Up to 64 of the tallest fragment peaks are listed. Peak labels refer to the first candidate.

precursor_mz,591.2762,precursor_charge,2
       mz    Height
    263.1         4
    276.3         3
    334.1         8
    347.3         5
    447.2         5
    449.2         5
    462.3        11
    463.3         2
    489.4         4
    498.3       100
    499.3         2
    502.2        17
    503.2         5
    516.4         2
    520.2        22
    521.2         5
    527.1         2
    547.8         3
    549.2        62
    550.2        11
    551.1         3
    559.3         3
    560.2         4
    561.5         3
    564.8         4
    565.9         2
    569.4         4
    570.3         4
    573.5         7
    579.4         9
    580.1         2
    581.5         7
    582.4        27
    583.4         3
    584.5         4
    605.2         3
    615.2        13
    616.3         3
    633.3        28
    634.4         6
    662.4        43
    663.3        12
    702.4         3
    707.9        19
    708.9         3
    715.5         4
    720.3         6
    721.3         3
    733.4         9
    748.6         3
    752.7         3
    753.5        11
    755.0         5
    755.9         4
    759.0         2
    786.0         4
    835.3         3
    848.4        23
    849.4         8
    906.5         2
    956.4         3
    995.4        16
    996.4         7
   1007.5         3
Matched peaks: 276.3 -> y2, 347.3 -> y3, 462.3 -> y4, 549.2 -> y5, 662.4 -> y6, 733.4 -> y7, 848.4 -> y8, 995.4 -> y9, 498.3 -> y9^2, 334.1 -> b3, 449.2 -> b4, 520.2 -> b5, 633.3 -> b6, 720.3 -> b7, 835.3 -> b8, 906.5 -> b9, 1007.5 -> b10, 502.2 -> b5-H2O, 615.2 -> b6-H2O, 702.4 -> b7-H2O, 582.4 -> parent-H2O^2, 463.3 -> y4 isotope, 503.2 -> b5-H2O isotope, 521.2 -> b5 isotope, 550.2 -> y5 isotope, 616.3 -> b6-H2O isotope, 634.4 -> b6 isotope, 663.3 -> y6 isotope, 721.3 -> b7 isotope, 849.4 -> y8 isotope, 996.4 -> y9 isotope
Candidate sequences:
- SVM[Oxidation]DAISDATR (secure, 99%)
Elemental formula: C46H80N14O20S
Calculated monoisotopic mass: 1180.5394 Da
Precursor mass error: -1.3 ppm
Matched intensity: 76%
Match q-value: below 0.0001
Precursor neutral mass: 1180.538 Da

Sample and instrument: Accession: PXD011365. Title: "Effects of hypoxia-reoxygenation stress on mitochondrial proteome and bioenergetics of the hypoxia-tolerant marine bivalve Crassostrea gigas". Species of origin: Magallana gigas. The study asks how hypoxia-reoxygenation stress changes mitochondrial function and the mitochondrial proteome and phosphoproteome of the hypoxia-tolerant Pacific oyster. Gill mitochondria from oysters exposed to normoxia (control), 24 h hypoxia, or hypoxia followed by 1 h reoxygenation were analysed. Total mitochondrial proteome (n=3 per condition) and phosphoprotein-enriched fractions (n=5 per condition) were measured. Sample conditions: material: gill mitochondria; extract: phosphoprotein-enriched mitochondrial proteins. The proteins had been digested by trypsin. Fragments were measured at unit resolution, so match them within 0.5 m/z.